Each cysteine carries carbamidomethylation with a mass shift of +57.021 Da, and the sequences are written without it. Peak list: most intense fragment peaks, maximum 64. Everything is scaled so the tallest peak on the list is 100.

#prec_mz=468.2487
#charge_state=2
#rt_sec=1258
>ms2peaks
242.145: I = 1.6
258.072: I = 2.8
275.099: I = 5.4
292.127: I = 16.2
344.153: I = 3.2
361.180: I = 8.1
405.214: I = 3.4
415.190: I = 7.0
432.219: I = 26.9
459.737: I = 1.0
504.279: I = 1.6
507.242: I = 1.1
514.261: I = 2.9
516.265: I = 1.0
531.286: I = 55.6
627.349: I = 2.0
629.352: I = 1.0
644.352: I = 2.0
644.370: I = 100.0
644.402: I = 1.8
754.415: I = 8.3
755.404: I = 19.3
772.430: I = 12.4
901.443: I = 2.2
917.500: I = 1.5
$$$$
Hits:
#1 YQIVAGER (prob. 99%)
Chemical formula: C41H66N12O13; Monoisotopic mass: 934.4872 Da; Precursor mass error: -4.7 ppm; Matched intensity: 95%; Bonds covered: 5 of 7; Protein: Chromosome-partitioning protein ParB (parB, B8GW30); Location: 96-103; Protein's organism: Caulobacter vibrioides; Residues whose order the peaks leave open: G6-R8
Peak identities: 361.18 y3, 432.22 y4, 531.29 y5, 644.37 y6, 772.43 y7, 292.13 b2, 405.21 b3, 504.28 b4, 344.15 y3-NH3, 415.19 y4-NH3, 514.26 y5-NH3, 627.35 y6-NH3, 754.42 y7-H2O, 755.40 y7-NH3, 275.10 b2-NH3, 459.74 parent-NH3++

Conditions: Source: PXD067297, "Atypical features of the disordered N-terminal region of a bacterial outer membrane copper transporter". The analysed material came from Caulobacter vibrioides NA1000. Experimental condition: strain: NA1000; medium: PYE. The peptides result from digestion with trypsin. Spectrometer: timsTOF Pro.